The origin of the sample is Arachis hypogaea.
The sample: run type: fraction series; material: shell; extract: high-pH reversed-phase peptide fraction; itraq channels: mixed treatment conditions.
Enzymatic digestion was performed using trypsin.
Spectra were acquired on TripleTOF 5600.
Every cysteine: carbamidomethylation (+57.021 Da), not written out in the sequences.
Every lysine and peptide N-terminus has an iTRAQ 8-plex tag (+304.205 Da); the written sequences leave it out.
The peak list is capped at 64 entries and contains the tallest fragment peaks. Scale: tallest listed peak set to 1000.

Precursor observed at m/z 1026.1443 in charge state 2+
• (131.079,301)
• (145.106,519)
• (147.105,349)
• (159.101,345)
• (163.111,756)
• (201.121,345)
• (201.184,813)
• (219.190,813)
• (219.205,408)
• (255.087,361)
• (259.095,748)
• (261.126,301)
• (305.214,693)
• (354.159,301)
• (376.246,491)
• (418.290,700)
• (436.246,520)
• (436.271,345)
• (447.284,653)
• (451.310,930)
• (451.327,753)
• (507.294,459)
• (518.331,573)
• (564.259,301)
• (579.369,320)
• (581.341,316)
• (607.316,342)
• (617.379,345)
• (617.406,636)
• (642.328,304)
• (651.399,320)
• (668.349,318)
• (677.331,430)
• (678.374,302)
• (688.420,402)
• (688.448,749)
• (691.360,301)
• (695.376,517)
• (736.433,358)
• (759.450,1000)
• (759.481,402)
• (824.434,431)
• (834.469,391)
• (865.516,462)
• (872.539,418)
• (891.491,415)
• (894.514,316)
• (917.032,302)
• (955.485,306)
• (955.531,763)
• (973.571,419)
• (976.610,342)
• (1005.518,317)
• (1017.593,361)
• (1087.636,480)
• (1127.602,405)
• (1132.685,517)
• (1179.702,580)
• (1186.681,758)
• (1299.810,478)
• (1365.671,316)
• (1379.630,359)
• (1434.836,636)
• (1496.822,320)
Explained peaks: {"451.31": "y1", "651.40": "y3", "865.52": "y5", "1179.70": "y8", "1434.84": "y11", "376.25": "b1", "447.28": "b2", "518.33": "b3", "617.38": "b4", "688.42": "b5", "759.48": "b6", "872.54": "b7", "1087.64": "b9", "1186.68": "b10", "1299.81": "b11", "581.34": "y8-H2O²⁺", "1017.59": "prec-NH3²⁺"}
Shortlist:
  AAAVAALSQVLTAEK, 0.99
Chemical formula: C77[13C]14H159N23[15N]2O27
Calculated monoisotopic mass: 2050.2248 Da
Precursor mass error: +24.0 ppm
Share of listed intensity explained: 28%
Bonds covered: 12 of 14
Precursor neutral mass: 2050.274 Da
Stretches of unproven order: S8-Q9, A13-E14